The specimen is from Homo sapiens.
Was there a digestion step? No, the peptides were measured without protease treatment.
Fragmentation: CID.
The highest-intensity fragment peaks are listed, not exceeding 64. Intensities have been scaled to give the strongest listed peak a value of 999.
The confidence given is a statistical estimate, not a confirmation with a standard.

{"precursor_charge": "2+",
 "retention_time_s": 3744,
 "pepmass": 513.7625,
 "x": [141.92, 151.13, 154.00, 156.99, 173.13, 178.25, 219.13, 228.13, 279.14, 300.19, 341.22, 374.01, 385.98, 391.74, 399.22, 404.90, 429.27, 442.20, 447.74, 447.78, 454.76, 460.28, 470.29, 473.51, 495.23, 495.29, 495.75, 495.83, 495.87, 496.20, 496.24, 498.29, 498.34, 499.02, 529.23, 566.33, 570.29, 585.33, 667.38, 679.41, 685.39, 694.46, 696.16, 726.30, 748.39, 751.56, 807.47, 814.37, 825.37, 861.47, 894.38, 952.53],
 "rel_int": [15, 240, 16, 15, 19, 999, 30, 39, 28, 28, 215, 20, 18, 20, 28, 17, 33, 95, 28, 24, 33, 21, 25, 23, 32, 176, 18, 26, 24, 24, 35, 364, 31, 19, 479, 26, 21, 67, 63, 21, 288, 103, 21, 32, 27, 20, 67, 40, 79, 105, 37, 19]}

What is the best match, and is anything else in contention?
VLADVSYLM(ox)
Match confidence: 99%

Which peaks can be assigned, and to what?
  279.14 y2
  399.22 b4
  442.20 y3
  470.29 a5
  498.29 b5
  529.23 y4
  585.33 b6
  748.39 b7
  814.37 y7
  861.47 b8